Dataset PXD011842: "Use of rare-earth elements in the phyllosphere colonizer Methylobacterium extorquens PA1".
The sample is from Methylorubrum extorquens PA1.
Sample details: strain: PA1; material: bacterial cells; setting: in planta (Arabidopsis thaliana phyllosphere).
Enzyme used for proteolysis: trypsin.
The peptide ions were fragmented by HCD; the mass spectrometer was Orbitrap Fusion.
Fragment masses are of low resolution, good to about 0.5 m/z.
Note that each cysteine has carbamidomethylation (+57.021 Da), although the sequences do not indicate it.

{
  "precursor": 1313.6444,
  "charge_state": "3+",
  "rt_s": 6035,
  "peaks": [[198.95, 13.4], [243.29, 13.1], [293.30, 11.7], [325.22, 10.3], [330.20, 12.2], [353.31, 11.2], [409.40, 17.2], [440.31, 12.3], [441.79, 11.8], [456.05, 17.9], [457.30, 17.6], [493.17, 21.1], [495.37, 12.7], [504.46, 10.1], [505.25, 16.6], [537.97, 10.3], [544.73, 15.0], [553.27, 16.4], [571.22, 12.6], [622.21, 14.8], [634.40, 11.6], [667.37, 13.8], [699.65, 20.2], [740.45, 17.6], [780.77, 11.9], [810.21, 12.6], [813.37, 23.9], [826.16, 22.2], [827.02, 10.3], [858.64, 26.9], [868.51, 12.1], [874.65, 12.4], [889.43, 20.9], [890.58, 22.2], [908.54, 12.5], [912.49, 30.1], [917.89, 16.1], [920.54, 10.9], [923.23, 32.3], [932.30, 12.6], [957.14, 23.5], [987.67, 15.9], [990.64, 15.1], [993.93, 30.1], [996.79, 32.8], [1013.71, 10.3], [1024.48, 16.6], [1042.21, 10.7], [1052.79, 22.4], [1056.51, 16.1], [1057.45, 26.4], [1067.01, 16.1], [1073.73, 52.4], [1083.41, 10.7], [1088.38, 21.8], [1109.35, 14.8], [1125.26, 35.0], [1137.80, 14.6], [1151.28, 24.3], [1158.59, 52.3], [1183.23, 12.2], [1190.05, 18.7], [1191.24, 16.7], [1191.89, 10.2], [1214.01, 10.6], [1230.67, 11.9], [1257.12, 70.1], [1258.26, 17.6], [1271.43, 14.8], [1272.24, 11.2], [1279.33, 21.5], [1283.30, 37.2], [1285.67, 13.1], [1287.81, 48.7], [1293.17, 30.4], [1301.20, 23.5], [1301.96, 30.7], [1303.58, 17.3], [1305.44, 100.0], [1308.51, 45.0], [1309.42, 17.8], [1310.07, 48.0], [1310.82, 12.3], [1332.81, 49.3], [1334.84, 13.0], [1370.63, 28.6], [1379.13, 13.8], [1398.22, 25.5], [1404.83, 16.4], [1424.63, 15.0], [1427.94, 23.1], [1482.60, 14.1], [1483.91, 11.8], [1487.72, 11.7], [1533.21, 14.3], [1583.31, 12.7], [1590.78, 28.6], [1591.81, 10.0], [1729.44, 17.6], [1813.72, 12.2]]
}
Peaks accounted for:
- 826.16: y(14)^2
- 957.14: y(16)^2 +FD
- 1332.81: y(22)^2
- 1482.60: y(25)^2 +VAE
- 1533.21: y(26)^2 +T
- 505.25: y(4)-NH3 or y(8)^2
Shortlist:
#1 ELGALYIDTVAEPWTGFYFDKDLSQADRTNYALR 60%